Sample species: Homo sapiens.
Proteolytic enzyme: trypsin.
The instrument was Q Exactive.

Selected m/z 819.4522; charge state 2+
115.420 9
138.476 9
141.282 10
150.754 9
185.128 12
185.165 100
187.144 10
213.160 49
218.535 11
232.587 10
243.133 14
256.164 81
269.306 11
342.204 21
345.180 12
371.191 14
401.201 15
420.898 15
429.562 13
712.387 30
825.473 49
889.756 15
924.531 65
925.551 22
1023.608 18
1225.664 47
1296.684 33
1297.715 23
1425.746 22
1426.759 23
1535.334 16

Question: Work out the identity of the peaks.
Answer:
* 185.128 = y1
* 185.165 = a2
* 213.160 = b2
* 243.133 = int(IE)
* 256.164 = y2
* 342.204 = b3
* 371.191 = y3
* 401.201 = int(IEAS)
* 712.387 = y6
* 825.473 = y7
* 924.531 = y8
* 1023.608 = y9
* 1225.664 = y11
* 1425.746 = y13
* 1426.759 = y13 iso1

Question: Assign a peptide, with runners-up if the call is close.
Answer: VIEASDVVLEVLDAR[Label:13C(6)15N(4)] [99%]